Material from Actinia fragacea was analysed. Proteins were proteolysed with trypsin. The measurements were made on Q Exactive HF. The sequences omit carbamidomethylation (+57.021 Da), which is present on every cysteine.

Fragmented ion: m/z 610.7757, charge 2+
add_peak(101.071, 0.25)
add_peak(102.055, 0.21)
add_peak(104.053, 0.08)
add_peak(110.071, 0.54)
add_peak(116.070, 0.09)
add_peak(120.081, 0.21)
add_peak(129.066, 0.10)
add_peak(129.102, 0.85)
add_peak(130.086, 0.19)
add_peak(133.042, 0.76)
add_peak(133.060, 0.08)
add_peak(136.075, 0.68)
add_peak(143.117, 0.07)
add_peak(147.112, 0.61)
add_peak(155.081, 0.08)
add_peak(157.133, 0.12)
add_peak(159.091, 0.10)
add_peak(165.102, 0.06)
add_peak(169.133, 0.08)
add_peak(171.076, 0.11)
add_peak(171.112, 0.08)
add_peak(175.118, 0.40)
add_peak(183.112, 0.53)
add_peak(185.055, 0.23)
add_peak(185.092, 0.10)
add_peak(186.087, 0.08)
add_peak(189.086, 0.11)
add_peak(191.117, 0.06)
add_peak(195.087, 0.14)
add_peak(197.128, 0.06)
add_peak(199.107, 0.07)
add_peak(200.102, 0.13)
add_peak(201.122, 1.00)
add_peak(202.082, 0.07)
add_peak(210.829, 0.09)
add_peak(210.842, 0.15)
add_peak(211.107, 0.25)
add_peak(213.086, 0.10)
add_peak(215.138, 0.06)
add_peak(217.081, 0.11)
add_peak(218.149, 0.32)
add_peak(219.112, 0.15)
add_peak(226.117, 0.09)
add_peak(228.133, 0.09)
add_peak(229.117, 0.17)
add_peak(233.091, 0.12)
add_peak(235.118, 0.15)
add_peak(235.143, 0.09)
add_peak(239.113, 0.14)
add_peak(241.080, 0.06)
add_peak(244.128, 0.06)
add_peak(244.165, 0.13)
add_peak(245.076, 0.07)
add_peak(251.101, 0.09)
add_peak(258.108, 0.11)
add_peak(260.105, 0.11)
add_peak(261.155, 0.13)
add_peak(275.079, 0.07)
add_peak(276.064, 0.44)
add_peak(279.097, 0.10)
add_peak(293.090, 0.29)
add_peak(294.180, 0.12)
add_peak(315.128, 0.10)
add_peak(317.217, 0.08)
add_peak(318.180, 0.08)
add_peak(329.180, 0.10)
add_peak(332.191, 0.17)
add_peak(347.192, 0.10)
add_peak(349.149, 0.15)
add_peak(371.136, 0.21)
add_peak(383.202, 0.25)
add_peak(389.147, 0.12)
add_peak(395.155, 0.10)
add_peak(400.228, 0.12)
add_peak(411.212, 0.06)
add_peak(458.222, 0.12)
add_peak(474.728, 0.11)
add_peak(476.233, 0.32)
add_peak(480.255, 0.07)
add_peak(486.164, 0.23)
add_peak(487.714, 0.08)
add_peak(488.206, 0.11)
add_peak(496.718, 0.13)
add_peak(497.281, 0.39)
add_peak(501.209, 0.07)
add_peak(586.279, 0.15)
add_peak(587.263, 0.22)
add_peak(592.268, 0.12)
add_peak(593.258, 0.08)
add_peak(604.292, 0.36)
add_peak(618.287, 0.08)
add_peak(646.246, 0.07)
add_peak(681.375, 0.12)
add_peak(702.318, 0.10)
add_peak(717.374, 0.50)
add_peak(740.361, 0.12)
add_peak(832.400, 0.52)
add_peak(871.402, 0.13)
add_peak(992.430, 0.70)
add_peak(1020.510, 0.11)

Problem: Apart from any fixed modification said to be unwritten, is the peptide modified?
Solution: Modifications to report: none.

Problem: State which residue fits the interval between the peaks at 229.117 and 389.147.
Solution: The two peaks differ by 160.030; this matches cysteine (C) with carbamidomethylation, residue mass 160.031.

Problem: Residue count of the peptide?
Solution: The peptide has 10 residues.

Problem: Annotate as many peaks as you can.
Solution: {"Imm-Q": 101.071, "a1": 102.055, "y1-18": 129.102, "y1-17": 130.086, "Imm-C(cam)": 133.042, "y1": 147.112, "a2": 201.122, "b2-18": 211.107, "y2": 218.149, "b2": 229.117, "y3-18": 329.180, "y3": 347.192, "b3-18": 371.136, "b3": 389.147, "y4-18": 458.222, "y4": 476.233, "b4-18": 486.164, "y8-18(2+)": 487.714, "y8-17(2+)": 488.206, "y8(2+)": 496.718, "y5-18": 586.279, "y5-17": 587.263, "y5": 604.292, "y6": 717.374, "y7": 832.400, "y8": 992.430}

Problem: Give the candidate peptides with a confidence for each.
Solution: EVCDLQEEAK [99%]